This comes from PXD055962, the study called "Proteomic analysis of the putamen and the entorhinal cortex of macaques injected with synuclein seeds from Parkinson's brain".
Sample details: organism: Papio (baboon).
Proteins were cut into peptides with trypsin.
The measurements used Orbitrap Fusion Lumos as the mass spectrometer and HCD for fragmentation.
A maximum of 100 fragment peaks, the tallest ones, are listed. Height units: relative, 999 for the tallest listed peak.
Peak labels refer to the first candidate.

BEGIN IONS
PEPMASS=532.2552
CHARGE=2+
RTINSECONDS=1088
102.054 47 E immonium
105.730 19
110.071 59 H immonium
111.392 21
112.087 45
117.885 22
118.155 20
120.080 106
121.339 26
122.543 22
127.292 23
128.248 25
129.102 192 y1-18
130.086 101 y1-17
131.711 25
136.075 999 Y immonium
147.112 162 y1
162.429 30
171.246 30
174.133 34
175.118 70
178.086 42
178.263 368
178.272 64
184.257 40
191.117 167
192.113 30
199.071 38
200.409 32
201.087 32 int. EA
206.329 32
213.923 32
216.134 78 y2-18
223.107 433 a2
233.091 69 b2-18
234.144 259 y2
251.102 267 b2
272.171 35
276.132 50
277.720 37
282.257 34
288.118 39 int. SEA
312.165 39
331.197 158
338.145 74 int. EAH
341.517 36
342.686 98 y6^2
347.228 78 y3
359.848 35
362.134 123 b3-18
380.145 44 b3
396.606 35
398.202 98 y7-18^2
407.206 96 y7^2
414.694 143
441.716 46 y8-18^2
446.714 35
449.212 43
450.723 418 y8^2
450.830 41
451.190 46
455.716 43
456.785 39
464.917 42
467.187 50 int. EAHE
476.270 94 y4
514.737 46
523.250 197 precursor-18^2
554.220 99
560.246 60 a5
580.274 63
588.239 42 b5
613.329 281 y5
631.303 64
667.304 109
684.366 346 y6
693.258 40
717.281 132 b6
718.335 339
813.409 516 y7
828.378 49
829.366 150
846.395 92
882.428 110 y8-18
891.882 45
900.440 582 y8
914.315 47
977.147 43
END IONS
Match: YSEAHEISK
Chance of being right: 0.99
Modified residues: none; Molecular formula: C46H70N12O17; Precursor mass error: -2.2 ppm; Matched intensity: 64%; Measured neutral mass: 1062.496 Da; Specificity: one end was not made by the enzyme; Residues whose order the peaks leave open: none